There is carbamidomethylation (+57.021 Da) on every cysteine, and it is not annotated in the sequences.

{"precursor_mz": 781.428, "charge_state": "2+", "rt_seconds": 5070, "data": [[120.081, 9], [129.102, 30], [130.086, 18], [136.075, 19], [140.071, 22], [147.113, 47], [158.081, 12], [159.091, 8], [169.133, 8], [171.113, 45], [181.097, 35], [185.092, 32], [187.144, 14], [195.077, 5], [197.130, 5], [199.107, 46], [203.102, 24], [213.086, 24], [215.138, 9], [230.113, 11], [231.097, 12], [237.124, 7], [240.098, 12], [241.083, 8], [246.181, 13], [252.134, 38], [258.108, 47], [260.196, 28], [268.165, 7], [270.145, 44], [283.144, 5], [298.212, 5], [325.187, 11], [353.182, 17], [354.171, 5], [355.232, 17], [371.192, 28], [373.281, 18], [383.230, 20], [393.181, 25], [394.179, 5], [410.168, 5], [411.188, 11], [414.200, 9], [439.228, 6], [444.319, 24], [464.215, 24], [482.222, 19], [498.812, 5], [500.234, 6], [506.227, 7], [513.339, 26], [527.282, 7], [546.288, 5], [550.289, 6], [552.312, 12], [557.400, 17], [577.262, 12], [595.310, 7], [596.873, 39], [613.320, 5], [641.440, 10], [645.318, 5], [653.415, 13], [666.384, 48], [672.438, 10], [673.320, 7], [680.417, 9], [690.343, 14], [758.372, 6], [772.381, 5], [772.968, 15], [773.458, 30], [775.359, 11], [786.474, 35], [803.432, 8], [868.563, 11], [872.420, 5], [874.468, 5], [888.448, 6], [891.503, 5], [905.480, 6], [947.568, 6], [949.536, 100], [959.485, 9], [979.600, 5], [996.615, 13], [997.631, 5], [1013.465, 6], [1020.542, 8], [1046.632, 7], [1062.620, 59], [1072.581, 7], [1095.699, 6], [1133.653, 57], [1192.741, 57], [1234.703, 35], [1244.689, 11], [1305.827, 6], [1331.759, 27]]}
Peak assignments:
147.113 y1 +K
260.196 y2 +L
373.281 y3 +L
444.319 y4 +A
557.400 y5 +I
786.474 y7 +ND
949.536 y8 +Y
1062.620 y9 +L
1133.653 y10 +A
1234.703 y11 +T
1331.759 y12 +P
666.384 y12(2+)
231.097 b2 +ET
500.234 b5 +PTA
613.320 b6 +L
129.102 y1-H2O
130.086 y1-NH3
213.086 b2-H2O
411.188 b4-H2O
482.222 b5-H2O
595.310 b6-H2O
758.372 b7-H2O
872.420 b8-H2O
203.102 a2
252.134 int(PTA-H2O)
270.145 int(PTA)
298.212 int(IAL)
371.192 int(TPTA)
383.230 int(PTAL)
414.200 int(NDIA)
506.227 int(LYND)
546.288 int(PTALY)
136.075 imm. Y
Interpretation: ETPTALYNDIALLK
Confidence in the match: 99%
Alternative assignments: none
Monoisotopic mass: 1560.8399 Da
Matched intensity: 48%
Bond coverage: 11 of 13
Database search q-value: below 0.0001
Order not shown by the fragments: E1-T2, N8-D9

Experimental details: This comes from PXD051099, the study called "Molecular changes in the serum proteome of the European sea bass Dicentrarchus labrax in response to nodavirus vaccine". The sample was obtained from Dicentrarchus labrax. Protein cleavage by trypsin. Instrument = Orbitrap Exploris 480.